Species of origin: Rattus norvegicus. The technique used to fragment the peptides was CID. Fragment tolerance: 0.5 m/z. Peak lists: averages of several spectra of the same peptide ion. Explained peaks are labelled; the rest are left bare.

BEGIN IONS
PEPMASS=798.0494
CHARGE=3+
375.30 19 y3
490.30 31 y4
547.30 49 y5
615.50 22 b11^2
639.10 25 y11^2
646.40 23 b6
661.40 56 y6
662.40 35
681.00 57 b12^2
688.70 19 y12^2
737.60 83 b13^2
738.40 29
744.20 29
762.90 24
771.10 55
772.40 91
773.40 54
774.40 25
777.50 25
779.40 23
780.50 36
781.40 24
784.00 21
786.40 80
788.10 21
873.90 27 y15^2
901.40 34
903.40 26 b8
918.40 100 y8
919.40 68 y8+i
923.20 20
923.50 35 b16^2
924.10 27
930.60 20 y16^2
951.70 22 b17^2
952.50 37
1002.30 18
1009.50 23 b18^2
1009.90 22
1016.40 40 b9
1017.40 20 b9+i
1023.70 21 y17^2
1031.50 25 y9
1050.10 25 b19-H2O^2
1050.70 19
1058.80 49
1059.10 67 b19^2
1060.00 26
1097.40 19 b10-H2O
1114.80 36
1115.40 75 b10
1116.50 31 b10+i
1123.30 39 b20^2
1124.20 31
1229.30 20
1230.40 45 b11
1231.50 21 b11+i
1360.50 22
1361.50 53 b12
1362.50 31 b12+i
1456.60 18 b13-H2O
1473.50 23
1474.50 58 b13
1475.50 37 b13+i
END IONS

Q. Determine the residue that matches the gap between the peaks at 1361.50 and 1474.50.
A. A gap of 113.00 fits leucine or isoleucine (L/I), residue mass 113.08.

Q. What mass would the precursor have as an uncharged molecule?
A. 2391.126 Da = 3 × (m/z − 1.00728).

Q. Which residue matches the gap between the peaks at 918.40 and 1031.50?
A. Observed 113.10, residue mass 113.08, matched to leucine or isoleucine (L/I).

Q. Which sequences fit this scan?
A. SGTTWIQEIVDMIEQNGDVEK
Probability: 0.99

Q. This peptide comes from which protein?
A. Sulfotransferase 1C2 (Sult1c2, Q9WUW8), residues 50 to 70.